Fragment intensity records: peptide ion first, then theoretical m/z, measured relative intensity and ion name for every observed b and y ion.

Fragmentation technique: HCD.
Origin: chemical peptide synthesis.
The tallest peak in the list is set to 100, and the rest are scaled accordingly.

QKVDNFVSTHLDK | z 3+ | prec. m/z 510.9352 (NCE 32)
700.362 ... 100 <y6>
799.431 ... 24 <y7>
613.330 ... 15 <y5>
512.283 ... 14 <y4>
147.113 ... 10 <y1>
375.224 ... 10 <y3>
350.685 ... 9 <y6²⁺>
732.367 ... 8 <b6>
262.140 ... 7 <y2>
400.219 ... 5 <y7²⁺>
585.299 ... 4 <b5>
256.645 ... 3 <y4²⁺>
588.288 ... 3 <y10²⁺>
637.822 ... 3 <y11²⁺>
946.499 ... 3 <y8>
307.169 ... 2 <y5²⁺>
366.687 ... 2 <b6²⁺>
471.256 ... 2 <b4>
473.753 ... 2 <y8²⁺>
692.846 ... 2 <b12²⁺>
530.775 ... 1 <y9²⁺>
701.870 ... 1 <y12²⁺>
1175.569 ... 1 <y10>

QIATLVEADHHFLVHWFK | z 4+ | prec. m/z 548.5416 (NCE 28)
783.386 ... 100 <y12²⁺>
832.920 ... 67 <y13²⁺>
718.865 ... 50 <y11²⁺>
555.616 ... 43 <y13³⁺>
539.780 ... 28 <b10²⁺>
593.311 ... 24 <y14³⁺>
625.833 ... 24 <y9²⁺>
889.462 ... 23 <y14²⁺>
557.303 ... 21 <y8²⁺>
480.261 ... 17 <y3>
626.993 ... 16 <y15³⁺>
617.319 ... 15 <y4>
650.672 ... 15 <y16³⁺>
242.150 ... 12 <b2>
683.346 ... 12 <y10²⁺>
417.558 ... 11 <y9³⁺>
522.593 ... 11 <y12³⁺>
716.388 ... 11 <y5>
147.113 ... 9 <y1>
294.181 ... 9 <y2>
976.540 ... 8 <y7>
488.774 ... 7 <y7²⁺>
527.319 ... 7 <b5>
479.579 ... 6 <y11³⁺>
829.472 ... 6 <y6>
1113.599 ... 6 <y8>
939.986 ... 5 <y15²⁺>
414.235 ... 2 <b4>
492.593 ... 2 <b13³⁺>
682.351 ... 2 <b17³⁺>
738.386 ... 2 <b13²⁺>

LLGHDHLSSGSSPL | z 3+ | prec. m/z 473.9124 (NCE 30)
229.155 ... 100 <y2>
552.775 ... 24 <b11²⁺>
509.259 ... 22 <b10²⁺>
132.102 ... 19 <y1>
596.291 ... 16 <b12²⁺>
227.175 ... 11 <b2>
437.233 ... 11 <b8²⁺>
673.342 ... 9 <b6>
786.426 ... 9 <b7>
393.716 ... 7 <b7²⁺>
480.749 ... 5 <b9²⁺>
873.458 ... 4 <b8>
536.283 ... 3 <b5>
1017.511 ... 3 <b10>
284.197 ... 2 <b3>
316.187 ... 2 <y3>

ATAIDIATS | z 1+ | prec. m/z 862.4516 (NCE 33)
472.240 ... 100 <b5>
357.213 ... 28 <b4>
173.092 ... 26 <b2>
244.129 ... 23 <b3>
585.324 ... 22 <b6>
656.361 ... 11 <b7>
207.098 ... 10 <y2>

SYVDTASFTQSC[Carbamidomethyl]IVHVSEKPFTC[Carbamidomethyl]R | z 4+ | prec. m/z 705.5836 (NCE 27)
251.103 ... 100 <b2>
974.972 ... 60 <y16²⁺>
860.419 ... 59 <y14²⁺>
1092.022 ... 43 <y18²⁺>
924.448 ... 34 <y15²⁺>
728.351 ... 33 <y18³⁺>
650.317 ... 28 <y16³⁺>
1048.506 ... 27 <y17²⁺>
785.712 ... 22 <y20³⁺>
857.077 ... 22 <y22³⁺>
350.171 ... 20 <b3>
816.903 ... 20 <y13²⁺>
824.055 ... 20 <y21³⁺>
699.340 ... 19 <y17³⁺>
630.811 ... 18 <y10²⁺>
680.318 ... 17 <y5>
752.030 ... 14 <y19³⁺>
1127.541 ... 13 <y19²⁺>
1024.488 ... 12 <y8>
465.198 ... 10 <b4>
746.356 ... 9 <b20³⁺>
808.413 ... 9 <y6>
175.119 ... 8 <y1>
512.748 ... 6 <y8²⁺>
736.888 ... 6 <y12²⁺>
562.282 ... 5 <y9²⁺>
1123.556 ... 5 <y9>
637.283 ... 4 <b6>
937.456 ... 4 <y7>
340.663 ... 3 <y5²⁺>
573.948 ... 3 <y14³⁺>
724.315 ... 3 <b7>
795.379 ... 3 <b21³⁺>
898.420 ... 3 <b16²⁺>

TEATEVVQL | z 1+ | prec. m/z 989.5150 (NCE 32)
302.135 ... 100 <b3>
231.098 ... 89 <b2>
532.225 ... 88 <b5>
631.293 ... 81 <b6>
403.182 ... 31 <b4>
260.160 ... 25 <y2>
730.362 ... 19 <b7>
359.229 ... 10 <y3>

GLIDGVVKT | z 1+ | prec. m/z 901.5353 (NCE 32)
555.314 ... 100 <b6>
248.160 ... 65 <y2>
503.319 ... 54 <y5>
347.229 ... 53 <y3>
456.245 ... 45 <b5>
399.224 ... 32 <b4>
654.382 ... 32 <b7>
618.346 ... 30 <y6>
284.197 ... 18 <b3>
171.113 ... 15 <b2>
731.430 ... 10 <y7>
782.477 ... 8 <b8>
446.297 ... 7 <y4>

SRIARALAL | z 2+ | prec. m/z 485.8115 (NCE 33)
727.482 ... 100 <y7>
203.139 ... 51 <y2>
132.102 ... 48 <y1>
614.398 ... 45 <y6>
292.685 ... 27 <b5²⁺>
420.264 ... 26 <b8²⁺>
244.140 ... 23 <b2>
328.204 ... 16 <b6²⁺>
384.746 ... 15 <b7²⁺>
543.361 ... 9 <y5>
428.262 ... 5 <b4>

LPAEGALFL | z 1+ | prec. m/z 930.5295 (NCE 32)
539.282 ... 100 <b6>
652.366 ... 33 <b7>
411.224 ... 19 <b4>
817.445 ... 16 <y8>
211.144 ... 13 <b2>
799.435 ... 13 <b8>
468.245 ... 11 <b5>
282.181 ... 9 <b3>
279.170 ... 8 <y2>

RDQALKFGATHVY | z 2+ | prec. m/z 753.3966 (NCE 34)
613.325 ... 100 <b11²⁺>
662.860 ... 38 <b12²⁺>
584.315 ... 18 <b5>
272.135 ... 16 <b2>
418.208 ... 16 <y3>
712.410 ... 12 <b6>
987.537 ... 9 <b9>
1088.585 ... 9 <b10>
471.231 ... 7 <b4>
281.150 ... 5 <y2>
400.194 ... 5 <b3>
916.500 ... 5 <b8>
859.478 ... 4 <b7>
182.081 ... 3 <y1>
519.256 ... 3 <y4>
544.796 ... 3 <b10²⁺>
617.833 ... 3 <y11²⁺>
647.315 ... 3 <y6>
1225.644 ... 3 <b11>
553.803 ... 1 <y10²⁺>
794.383 ... 1 <y7>
922.478 ... 1 <y8>

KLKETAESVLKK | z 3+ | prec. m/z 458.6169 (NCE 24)
623.374 ... 100 <y11²⁺>
574.392 ... 71 <y5>
147.113 ... 57 <y1>
400.729 ... 43 <b7²⁺>
566.832 ... 43 <y10²⁺>
242.186 ... 29 <b2>
287.700 ... 29 <y5²⁺>
336.208 ... 29 <b6²⁺>
388.292 ... 29 <y3>
614.369 ... 29 <b11²⁺>
703.435 ... 29 <y6>
352.221 ... 14 <y6²⁺>
438.263 ... 14 <y8²⁺>
444.245 ... 14 <b8²⁺>
487.360 ... 14 <y4>
493.779 ... 14 <b9²⁺>

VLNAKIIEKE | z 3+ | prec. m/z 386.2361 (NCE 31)
472.774 ... 100 <y8²⁺>
529.316 ... 88 <y9²⁺>
276.155 ... 87 <y2>
148.060 ... 71 <y1>
631.366 ... 49 <y5>
518.282 ... 48 <y4>
759.461 ... 42 <y6>
405.198 ... 38 <y3>
213.160 ... 34 <b2>
830.498 ... 33 <y7>
380.234 ... 21 <y6²⁺>
415.753 ... 21 <y7²⁺>
944.541 ... 12 <y8>
398.240 ... 9 <b4>
327.203 ... 8 <b3>